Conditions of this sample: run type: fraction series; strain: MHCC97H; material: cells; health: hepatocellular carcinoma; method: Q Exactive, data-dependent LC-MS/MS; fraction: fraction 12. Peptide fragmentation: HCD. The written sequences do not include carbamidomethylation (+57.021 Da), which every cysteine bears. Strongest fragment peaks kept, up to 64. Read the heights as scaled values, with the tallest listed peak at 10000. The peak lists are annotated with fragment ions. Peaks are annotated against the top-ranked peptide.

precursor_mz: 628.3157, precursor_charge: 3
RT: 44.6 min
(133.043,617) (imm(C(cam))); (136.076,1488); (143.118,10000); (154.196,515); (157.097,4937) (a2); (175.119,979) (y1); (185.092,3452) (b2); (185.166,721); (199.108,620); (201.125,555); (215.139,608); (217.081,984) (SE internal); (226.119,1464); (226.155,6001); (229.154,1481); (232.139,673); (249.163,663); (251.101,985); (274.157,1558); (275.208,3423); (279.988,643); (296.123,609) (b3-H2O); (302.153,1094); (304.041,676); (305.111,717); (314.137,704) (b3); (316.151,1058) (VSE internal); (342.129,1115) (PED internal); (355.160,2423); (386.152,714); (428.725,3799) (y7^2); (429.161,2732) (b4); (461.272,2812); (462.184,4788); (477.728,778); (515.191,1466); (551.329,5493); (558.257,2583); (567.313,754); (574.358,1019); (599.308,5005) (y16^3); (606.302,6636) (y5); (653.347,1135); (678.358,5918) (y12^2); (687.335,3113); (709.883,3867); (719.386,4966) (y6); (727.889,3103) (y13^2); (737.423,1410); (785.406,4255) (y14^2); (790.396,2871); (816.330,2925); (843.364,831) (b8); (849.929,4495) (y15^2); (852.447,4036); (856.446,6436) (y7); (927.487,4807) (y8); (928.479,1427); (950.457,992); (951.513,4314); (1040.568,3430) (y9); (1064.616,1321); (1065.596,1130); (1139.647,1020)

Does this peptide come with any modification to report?
No, none.

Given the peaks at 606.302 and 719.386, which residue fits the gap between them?
The residue matching the gap of 113.084 is leucine or isoleucine (L/I), residue mass 113.084.

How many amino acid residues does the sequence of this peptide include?
It has 17 residues.

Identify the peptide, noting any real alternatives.
#1 SPEDVSEVLAHIGTCLR	0.99